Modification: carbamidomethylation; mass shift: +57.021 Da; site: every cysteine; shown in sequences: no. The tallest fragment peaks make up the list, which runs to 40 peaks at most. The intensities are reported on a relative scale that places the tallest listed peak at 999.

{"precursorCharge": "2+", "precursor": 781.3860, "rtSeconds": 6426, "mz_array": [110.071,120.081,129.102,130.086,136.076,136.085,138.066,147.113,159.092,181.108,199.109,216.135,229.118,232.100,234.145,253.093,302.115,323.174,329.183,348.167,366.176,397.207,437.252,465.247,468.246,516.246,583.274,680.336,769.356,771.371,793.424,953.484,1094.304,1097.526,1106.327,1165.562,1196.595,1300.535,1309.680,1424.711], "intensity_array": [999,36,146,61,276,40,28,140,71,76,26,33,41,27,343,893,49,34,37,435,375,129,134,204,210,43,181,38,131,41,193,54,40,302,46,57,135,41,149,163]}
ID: HDLVGSALWDAYSK
Confidence: very high, 99%
Modified residues: none | Elemental formula: C71H104N18O22 | Mass error: +0.1 ppm | Share of listed intensity explained: 93% | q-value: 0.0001
Annotated peaks: 110.071 is Imm-H, 129.102 is y1-H2O, 130.086 is y1-NH3, 136.076 is Imm-Y, 147.113 is y1, 159.092 is Imm-W, 216.135 is y2-H2O, 229.118 is internal DL, 234.145 is y2, 253.093 is b2, 302.115 is internal WD, 329.183 is internal GSAL, 348.167 is b3-H2O, 366.176 is b3, 397.207 is y3, 437.252 is a4, 465.247 is b4, 468.246 is y4, 583.274 is y5, 680.336 is b7, 769.356 is y6, 793.424 is b8, 953.484 is y8, 1097.526 is y10, 1165.562 is b11, 1196.595 is y11, 1309.680 is y12, 1424.711 is y13

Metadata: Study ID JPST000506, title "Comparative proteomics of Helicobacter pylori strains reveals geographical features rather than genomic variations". Sample conditions: organism: Helicobacter pylori. The digest was prepared with trypsin.